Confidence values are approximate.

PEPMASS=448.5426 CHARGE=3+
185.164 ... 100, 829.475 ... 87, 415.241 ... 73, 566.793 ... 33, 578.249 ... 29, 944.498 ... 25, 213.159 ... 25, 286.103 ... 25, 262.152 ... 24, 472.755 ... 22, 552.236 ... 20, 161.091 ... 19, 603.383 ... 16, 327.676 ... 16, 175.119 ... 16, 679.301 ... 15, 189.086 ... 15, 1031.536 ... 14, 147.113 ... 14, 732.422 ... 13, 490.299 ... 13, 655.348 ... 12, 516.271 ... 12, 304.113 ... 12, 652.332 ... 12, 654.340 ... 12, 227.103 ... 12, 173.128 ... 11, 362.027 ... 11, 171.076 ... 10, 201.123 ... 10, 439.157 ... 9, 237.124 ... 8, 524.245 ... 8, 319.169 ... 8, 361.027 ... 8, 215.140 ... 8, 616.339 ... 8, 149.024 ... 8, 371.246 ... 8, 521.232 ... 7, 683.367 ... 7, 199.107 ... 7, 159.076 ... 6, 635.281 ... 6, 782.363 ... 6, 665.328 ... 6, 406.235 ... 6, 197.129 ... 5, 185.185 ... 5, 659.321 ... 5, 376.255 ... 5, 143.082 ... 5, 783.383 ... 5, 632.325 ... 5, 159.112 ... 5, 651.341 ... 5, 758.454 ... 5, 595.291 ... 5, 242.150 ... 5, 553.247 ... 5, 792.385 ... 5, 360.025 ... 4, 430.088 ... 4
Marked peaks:
175.12,y1 +R
262.15,y2 +S
521.23,y5 +GSD
578.25,y6 +G
679.30,y7 +T
792.39,y8 +I
552.24,b5
665.33,b6 +I
201.12,a2
524.25,a5
Candidate: LDDHAITGGSDSR (confidence 90%)
Mods: none | Elemental formula: C53H86N18O23 | Precursor mass error: -4.0 ppm | Explained intensity: 15% | Cleavages seen: 6 of 12 | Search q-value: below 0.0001 | Residues whose order the peaks leave open: L1-A5, G9-D11
Likely interfering peptide: LVTSDPEINTKK (3+), giving y1 147.11, b2 213.16, y3 376.26, y4 490.30, b5 516.27, y5 603.38, y6 732.42, y7 829.48, y9 1031.54

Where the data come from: Source organism: Cricetulus griseus. Sample details: strain: CHO-K1 (monoclonal antibody producing); material: cells; medium: SFM-II; treatment: temperature shift to 31 °C. The digest was prepared with trypsin. The measurements used Orbitrap Eclipse as the mass spectrometer and HCD for fragmentation.